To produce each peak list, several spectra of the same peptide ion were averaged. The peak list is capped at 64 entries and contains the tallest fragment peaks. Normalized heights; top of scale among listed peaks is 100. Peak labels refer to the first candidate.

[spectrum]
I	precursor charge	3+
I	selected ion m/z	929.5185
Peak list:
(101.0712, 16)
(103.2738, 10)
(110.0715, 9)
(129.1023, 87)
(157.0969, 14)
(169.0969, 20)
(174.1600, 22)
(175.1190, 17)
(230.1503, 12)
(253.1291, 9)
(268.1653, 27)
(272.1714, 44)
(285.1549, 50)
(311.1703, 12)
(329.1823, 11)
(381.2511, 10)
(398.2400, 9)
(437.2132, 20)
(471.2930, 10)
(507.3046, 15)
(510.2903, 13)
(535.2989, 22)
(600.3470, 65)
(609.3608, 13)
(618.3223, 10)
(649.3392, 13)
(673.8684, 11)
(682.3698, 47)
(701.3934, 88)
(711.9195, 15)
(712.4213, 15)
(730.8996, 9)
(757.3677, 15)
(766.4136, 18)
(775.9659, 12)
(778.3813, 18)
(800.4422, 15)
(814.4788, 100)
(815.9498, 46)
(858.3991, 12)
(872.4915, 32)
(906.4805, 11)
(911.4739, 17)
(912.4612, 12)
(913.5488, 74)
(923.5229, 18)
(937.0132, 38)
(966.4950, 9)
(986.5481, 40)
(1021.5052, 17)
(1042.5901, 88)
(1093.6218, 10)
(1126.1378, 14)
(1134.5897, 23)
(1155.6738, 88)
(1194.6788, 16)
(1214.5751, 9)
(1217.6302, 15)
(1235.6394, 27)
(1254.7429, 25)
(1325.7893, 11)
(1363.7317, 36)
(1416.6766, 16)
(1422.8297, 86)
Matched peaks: y1 at 175.1190; y5 at 600.3470; y6 at 701.3934; y7 at 814.4788; y8 at 913.5488; y9 at 1042.5901; y10 at 1155.6738; y11 at 1254.7429; y12 at 1325.7893; y13 at 1422.8297; y13 2+ at 711.9195; y14 2+ at 775.9659; b2 at 157.0969; b3 at 285.1549; b4 at 398.2400; b5 at 535.2989; a2 at 129.1023; a5 at 507.3046; precursor-H2O 3+ at 923.5229; internal PA at 169.0969; internal TK at 230.1503; internal PAV at 268.1653; internal TQV-H2O at 311.1703; internal TQV at 329.1823; internal PAVL at 381.2511; internal PAVLE at 510.2903; internal PAVLEV at 609.3608; Imm-Q at 101.0712; Imm-H at 110.0715; y13 2+ isotope at 712.4213
Proposed sequence: GVQLHN(+0.98)EKDLTKPAVLEVITPTQVR, confident
Modifications: deamidation on N6 | Formula: C123H208N34O39 | Calculated mass: 2785.5338 Da | Matched intensity: 61% | Protein: Ribosomal small subunit pseudouridine synthase A (rsuA, P0AA43) | Species: Escherichia coli | Residues the ladder does not order: G1-V2, N6-T11, P21-V24

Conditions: Organism: Escherichia coli. For these spectra the fragmentation method was HCD.